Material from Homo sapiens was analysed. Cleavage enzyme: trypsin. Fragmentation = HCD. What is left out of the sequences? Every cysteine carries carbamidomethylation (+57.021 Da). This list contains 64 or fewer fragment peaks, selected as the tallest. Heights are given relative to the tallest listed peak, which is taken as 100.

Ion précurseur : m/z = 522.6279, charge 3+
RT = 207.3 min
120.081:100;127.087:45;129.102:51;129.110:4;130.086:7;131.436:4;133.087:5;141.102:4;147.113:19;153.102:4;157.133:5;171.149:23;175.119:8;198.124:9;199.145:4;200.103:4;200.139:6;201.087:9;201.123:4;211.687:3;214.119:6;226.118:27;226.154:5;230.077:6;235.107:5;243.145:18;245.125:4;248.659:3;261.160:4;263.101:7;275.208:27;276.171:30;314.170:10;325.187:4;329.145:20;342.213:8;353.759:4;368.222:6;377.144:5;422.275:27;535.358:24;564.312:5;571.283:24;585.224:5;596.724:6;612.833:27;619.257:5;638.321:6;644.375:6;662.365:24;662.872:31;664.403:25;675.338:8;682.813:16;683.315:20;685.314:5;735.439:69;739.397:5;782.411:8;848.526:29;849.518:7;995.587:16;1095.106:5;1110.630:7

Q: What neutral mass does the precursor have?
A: The calculation (m/z − 1.00728) × 3 returns 1564.862 Da.

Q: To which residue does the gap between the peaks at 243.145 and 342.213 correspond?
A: That is a gap of 99.068, so it matches valine (V) (residue mass 99.068).

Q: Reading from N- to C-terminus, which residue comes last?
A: That is lysine (K).

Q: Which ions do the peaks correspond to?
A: immonium F at 120.081, y1-H2O at 129.102, y1-NH3 at 130.086, y1 at 147.113, AE internal at 201.087, VN internal at 214.119, b2-NH3 at 226.118, ND internal at 230.077, DF-CO internal at 235.107, b2 at 243.145, FL internal at 261.160, DF internal at 263.101, y2 at 275.208, FK internal at 276.171, LAE internal at 314.170, b3-NH3 at 325.187, VND internal at 329.145, b3 at 342.213, y6++ at 368.222, NDF internal at 377.144, y3 at 422.275, y4 at 535.358, b5 at 571.283, y10++ at 612.833, y11++ at 662.365, y11++ iso1 at 662.872, y5 at 664.403, y6 at 735.439, y7 at 848.526, y8 at 995.587, y9 at 1110.630

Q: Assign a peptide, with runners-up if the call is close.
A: (+43.01)-AKVNDFLAEIFKK
Confidence: 0.99